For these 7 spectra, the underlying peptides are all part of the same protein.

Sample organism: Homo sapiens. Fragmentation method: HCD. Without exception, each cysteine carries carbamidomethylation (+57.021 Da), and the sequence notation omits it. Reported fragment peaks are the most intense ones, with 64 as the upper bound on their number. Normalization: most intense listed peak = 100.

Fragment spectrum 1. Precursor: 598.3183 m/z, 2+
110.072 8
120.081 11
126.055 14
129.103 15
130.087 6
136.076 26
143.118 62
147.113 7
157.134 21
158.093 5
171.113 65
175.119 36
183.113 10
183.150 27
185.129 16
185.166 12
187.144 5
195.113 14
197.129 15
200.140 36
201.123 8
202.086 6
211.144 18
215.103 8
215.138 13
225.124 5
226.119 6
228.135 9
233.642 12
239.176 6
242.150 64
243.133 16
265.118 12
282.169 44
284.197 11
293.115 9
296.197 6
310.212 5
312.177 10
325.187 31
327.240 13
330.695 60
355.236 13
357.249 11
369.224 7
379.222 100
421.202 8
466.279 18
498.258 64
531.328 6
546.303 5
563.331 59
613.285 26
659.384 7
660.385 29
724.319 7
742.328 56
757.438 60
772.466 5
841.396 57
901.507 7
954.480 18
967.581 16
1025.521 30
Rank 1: AVALVEDWHR
How sure: confident, 99%
Interpreted peaks: 110.072 -> immonium H; 143.118 -> a2; 158.093 -> y1-NH3; 171.113 -> b2; 175.119 -> y1; 242.150 -> b3; 284.197 -> internal VAL; 312.177 -> y2; 327.240 -> a4; 355.236 -> b4; 421.202 -> y6++; 498.258 -> y3; 613.285 -> y4; 724.319 -> y5-H2O; 742.328 -> y5; 841.396 -> y6; 954.480 -> y7; 1025.521 -> y8

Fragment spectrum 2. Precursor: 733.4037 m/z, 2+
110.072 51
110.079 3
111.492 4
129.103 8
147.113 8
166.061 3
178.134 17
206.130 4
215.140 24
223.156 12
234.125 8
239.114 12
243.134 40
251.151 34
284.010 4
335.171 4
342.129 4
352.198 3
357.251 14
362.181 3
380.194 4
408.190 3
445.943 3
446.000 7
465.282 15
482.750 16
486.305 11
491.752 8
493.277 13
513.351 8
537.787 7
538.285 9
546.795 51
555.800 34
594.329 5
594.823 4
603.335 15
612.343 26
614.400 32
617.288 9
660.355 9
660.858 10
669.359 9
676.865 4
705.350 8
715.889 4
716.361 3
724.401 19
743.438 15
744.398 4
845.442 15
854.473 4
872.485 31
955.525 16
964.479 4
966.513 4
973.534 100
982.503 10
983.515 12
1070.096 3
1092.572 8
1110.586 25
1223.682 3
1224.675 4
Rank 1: LELHTEETRPLK
How sure: confident, 99%
Interpreted peaks: 110.072 -> immonium H; 129.103 -> y1-H2O; 147.113 -> y1; 215.140 -> a2; 223.156 -> internal LH-CO; 239.114 -> internal HT; 243.134 -> b2; 251.151 -> internal LH; 352.198 -> internal LHT; 357.251 -> y3; 362.181 -> internal ELH-H2O; 380.194 -> internal ELH; 465.282 -> a4; 493.277 -> b4; 513.351 -> y4; 546.795 -> y9-H2O++; 555.800 -> y9++; 594.329 -> b5; 603.335 -> y10-H2O++; 612.343 -> y10++; 614.400 -> y5; 660.355 -> b11++; 660.858 -> b11++ M+1; 676.865 -> y11++; 705.350 -> b6-H2O; 724.401 -> precursor-H2O++; 743.438 -> y6; 854.473 -> y7-H2O; 872.485 -> y7; 955.525 -> y8-H2O; 973.534 -> y8; 1092.572 -> y9-H2O; 1110.586 -> y9; 1223.682 -> y10; 1224.675 -> y10 M+1

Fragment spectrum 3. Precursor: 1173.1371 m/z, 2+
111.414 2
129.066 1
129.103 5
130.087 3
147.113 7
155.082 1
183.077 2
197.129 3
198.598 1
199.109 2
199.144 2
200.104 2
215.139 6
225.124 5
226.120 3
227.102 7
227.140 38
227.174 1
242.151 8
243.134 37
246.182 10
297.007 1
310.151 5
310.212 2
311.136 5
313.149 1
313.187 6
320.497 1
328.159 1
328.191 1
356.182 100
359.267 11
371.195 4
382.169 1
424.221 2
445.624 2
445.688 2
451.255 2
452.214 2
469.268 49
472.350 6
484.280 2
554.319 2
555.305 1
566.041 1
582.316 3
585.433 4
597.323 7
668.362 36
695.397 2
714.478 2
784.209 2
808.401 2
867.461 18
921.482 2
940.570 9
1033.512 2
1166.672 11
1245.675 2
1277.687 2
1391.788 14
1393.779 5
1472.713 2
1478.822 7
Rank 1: [+42.0106]-ALELQAQASPQPEPEELLIVK
How sure: confident, 99%
Interpreted peaks: 129.103 -> y1-H2O; 130.087 -> y1-NH3; 147.113 -> y1; 199.109 -> internal PE-CO; 199.144 -> a2; 200.104 -> internal QA; 215.139 -> internal LE-CO; 225.124 -> internal LE-H2O; 226.120 -> internal PQ; 227.102 -> internal PE; 227.140 -> b2; 227.174 -> internal LL; 242.151 -> internal LQ; 243.134 -> internal LE; 246.182 -> y2; 313.149 -> internal SPQ; 313.187 -> internal LQA; 328.191 -> a3; 356.182 -> b3; 359.267 -> y3; 371.195 -> internal ELQ; 451.255 -> b4-H2O; 452.214 -> internal PQPE; 469.268 -> b4; 472.350 -> y4; 484.280 -> internal LELQ; 582.316 -> internal PEELL; 585.433 -> y5; 597.323 -> b5; 668.362 -> b6; 695.397 -> internal PEELLI; 714.478 -> y6; 867.461 -> b8; 940.570 -> y8; 1166.672 -> y10; 1391.788 -> y12; 1478.822 -> y13

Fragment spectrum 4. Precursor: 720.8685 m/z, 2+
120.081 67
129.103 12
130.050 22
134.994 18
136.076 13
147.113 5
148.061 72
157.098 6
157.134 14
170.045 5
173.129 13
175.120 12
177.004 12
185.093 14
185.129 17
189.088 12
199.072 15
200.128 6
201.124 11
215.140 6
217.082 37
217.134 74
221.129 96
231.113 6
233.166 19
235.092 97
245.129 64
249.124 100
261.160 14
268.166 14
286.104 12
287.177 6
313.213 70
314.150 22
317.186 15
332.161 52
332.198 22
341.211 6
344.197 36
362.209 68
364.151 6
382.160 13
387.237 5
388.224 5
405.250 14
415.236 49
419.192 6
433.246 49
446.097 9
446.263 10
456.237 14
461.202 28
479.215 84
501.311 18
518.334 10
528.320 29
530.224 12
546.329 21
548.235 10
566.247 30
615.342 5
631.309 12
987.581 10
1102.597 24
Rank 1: TFLAILSESPFSE
How sure: confident, 99%
Interpreted peaks: 120.081 -> immonium F; 130.050 -> y1-H2O; 148.061 -> y1; 157.098 -> internal SP-CO; 157.134 -> internal LA-CO; 173.129 -> internal LS-CO; 185.093 -> internal SP; 185.129 -> internal LA; 201.124 -> internal LS; 217.082 -> y2-H2O; 217.134 -> internal PF-CO; 221.129 -> a2; 231.113 -> b2-H2O; 233.166 -> internal FL-CO; 235.092 -> y2; 245.129 -> internal PF; 249.124 -> b2; 261.160 -> internal FL; 314.150 -> internal SPF-H2O; 332.161 -> internal SPF; 332.198 -> internal FLA; 344.197 -> b3-H2O; 362.209 -> b3; 364.151 -> y3-H2O; 382.160 -> y3; 405.250 -> a4; 415.236 -> b4-H2O; 419.192 -> internal SPFS; 433.246 -> b4; 461.202 -> y4-H2O; 479.215 -> y4; 518.334 -> a5; 528.320 -> b5-H2O; 546.329 -> b5; 548.235 -> y5-H2O; 566.247 -> y5

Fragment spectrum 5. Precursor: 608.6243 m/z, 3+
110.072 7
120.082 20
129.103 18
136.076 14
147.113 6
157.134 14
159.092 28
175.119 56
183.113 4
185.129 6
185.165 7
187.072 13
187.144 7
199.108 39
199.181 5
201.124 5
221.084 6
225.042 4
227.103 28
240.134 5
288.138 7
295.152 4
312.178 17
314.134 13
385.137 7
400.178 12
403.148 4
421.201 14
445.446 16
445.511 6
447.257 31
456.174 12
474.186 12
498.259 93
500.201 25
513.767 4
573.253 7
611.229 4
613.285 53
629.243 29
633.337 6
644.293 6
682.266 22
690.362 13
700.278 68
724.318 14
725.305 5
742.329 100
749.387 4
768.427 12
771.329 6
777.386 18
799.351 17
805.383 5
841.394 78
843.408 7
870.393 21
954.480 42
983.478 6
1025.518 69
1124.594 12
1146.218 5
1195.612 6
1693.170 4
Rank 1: PESGEEAVALVEDWHR
How sure: confident, 99%
Interpreted peaks: 110.072 -> immonium H; 157.134 -> internal AL-CO; 159.092 -> immonium W; 175.119 -> y1; 185.129 -> internal AL; 187.072 -> internal GE; 199.108 -> a2; 227.103 -> b2; 295.152 -> y2-NH3; 312.178 -> y2; 314.134 -> b3; 403.148 -> internal ESGE; 421.201 -> y6++; 498.259 -> y3; 500.201 -> b5; 611.229 -> b6-H2O; 613.285 -> y4; 629.243 -> b6; 682.266 -> b7-H2O; 700.278 -> b7; 724.318 -> y5-H2O; 725.305 -> y5-NH3; 742.329 -> y5; 799.351 -> b8; 841.394 -> y6; 870.393 -> b9; 954.480 -> y7; 983.478 -> b10; 1025.518 -> y8; 1124.594 -> y9; 1195.612 -> y10

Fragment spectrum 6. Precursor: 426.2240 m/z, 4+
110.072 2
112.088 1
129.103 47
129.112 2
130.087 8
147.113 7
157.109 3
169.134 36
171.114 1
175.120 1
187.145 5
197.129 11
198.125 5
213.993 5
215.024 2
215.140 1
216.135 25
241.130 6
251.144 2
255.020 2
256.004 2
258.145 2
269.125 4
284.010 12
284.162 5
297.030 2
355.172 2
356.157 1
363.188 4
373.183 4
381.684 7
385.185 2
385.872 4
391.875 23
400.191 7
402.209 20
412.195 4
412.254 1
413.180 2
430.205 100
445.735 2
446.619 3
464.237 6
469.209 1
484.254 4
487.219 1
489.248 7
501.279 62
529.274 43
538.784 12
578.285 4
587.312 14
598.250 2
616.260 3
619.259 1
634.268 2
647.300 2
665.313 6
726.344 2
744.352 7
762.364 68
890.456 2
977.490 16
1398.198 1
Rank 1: VCLGVPVSKPSNTSEK
How sure: fairly confident, 90%
Interpreted peaks: 129.103 -> y1-H2O; 130.087 -> y1-NH3; 147.113 -> y1; 169.134 -> internal VP-CO; 171.114 -> internal LG; 197.129 -> internal VP; 198.125 -> internal SK-H2O; 216.135 -> internal SK; 258.145 -> y2-H2O; 284.162 -> internal PVS; 363.188 -> y3; 381.684 -> y7++; 391.875 -> y11+++; 412.195 -> b4-H2O; 412.254 -> internal PVSK; 430.205 -> b4; 445.735 -> y8++; 464.237 -> y4; 489.248 -> y9++; 529.274 -> b5; 538.784 -> y10++; 578.285 -> y5; 587.312 -> y11++; 616.260 -> internal PSNTSE; 647.300 -> y6-H2O; 665.313 -> y6; 744.352 -> y7-H2O; 762.364 -> y7; 890.456 -> y8; 977.490 -> y9

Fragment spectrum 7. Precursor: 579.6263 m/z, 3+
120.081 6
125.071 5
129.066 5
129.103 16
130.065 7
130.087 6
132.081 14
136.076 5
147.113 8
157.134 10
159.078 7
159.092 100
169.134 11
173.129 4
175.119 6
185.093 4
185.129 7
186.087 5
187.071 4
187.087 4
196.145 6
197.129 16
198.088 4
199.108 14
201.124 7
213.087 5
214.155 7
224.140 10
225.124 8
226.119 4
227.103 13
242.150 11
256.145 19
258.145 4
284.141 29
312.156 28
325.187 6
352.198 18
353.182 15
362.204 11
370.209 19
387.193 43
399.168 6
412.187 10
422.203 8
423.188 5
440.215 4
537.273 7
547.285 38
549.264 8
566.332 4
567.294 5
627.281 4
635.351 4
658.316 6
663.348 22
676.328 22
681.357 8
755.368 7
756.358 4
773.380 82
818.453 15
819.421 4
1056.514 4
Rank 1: QLQPVDPWPEGQSQK
How sure: confident, 99%
Interpreted peaks: 129.103 -> y1-H2O; 130.087 -> y1-NH3; 147.113 -> y1; 159.078 -> internal EG-CO; 159.092 -> immonium W; 169.134 -> internal PV-CO; 185.093 -> internal DP-CO; 186.087 -> internal GQ; 187.071 -> internal EG; 197.129 -> internal PV; 199.108 -> internal PE-CO; 213.087 -> internal DP; 214.155 -> a2; 224.140 -> b2-H2O; 225.124 -> b2-NH3; 226.119 -> internal QP; 227.103 -> internal PE; 242.150 -> b2; 256.145 -> internal PW-CO; 258.145 -> y2-NH3; 284.141 -> internal PW; 312.156 -> internal PVD; 325.187 -> internal QPV; 352.198 -> b3-H2O; 353.182 -> b3-NH3; 362.204 -> y3; 370.209 -> b3; 387.193 -> y7++; 399.168 -> internal DPW; 440.215 -> internal QPVD; 547.285 -> y5; 566.332 -> b5; 658.316 -> y6-H2O; 663.348 -> b6-H2O; 676.328 -> y6; 681.357 -> b6; 755.368 -> y7-H2O; 756.358 -> y7-NH3; 773.380 -> y7; 1056.514 -> y9

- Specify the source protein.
  Zinc finger and SCAN domain-containing protein 20 (ZSCAN20, P17040).

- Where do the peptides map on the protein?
  ALELQAQASPQPEPEELLIVK (4-24), PESGEEAVALVEDWHR (116-131), AVALVEDWHR (122-131), LELHTEETRPLK (141-152), QLQPVDPWPEGQSQK (161-175), VCLGVPVSKPSNTSEK (253-268), TFLAILSESPFSE (333-345).

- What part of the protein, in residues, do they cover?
  In residues: 93 of 1043, or 9%.